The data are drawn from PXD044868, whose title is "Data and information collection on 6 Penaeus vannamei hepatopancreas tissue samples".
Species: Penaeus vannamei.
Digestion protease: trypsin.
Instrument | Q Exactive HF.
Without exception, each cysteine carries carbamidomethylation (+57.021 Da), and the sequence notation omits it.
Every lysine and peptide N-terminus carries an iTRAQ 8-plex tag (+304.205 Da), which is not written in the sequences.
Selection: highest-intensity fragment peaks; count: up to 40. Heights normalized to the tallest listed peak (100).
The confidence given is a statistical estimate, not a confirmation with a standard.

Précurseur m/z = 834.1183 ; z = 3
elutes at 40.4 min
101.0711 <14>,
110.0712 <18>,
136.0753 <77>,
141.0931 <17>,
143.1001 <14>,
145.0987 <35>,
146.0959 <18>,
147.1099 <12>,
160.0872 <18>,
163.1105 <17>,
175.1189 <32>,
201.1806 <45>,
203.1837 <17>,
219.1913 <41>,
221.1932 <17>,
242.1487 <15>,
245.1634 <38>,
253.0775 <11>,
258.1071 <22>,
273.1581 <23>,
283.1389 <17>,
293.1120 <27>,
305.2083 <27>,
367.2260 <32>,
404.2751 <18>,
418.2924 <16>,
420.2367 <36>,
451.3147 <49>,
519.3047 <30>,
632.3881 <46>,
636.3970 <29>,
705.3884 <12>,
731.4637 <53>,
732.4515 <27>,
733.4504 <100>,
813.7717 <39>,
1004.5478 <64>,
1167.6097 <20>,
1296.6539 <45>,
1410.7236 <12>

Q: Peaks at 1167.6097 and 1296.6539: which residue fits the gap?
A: Difference 129.0442, in line with glutamate (E) (residue mass 129.0426).

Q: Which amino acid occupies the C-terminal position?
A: K (lysine).

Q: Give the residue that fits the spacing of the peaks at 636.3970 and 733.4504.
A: The gap comes to 97.0534. The residue that fits is proline (P), residue mass 97.0528.

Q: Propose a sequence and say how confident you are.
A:
1. DVLVSGEYEIQETPGQK (near certain, 99%)

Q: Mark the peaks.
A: Q immonium (101.07); Y immonium (136.08); int IQ (242.15); int QE (258.11); int PGQ (283.14); int EY (293.11); intact tag (305.21); y4 2+ (367.23); b1 (420.24); y1 (451.31); b2 (519.30); b3 (632.39); y3 (636.40); b4 (731.46); y4 (733.45); b7 (1004.55); b8 (1167.61); b9 (1296.65)

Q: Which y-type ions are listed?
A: y1, y3 and y4.

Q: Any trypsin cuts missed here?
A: No.

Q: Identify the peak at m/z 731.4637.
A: Peak at m/z 731.4637, assigned b4: the first 4 residues (DVLV), charge 1+.

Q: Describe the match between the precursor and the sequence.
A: Expected m/z 834.1179; deviation +0.5 ppm.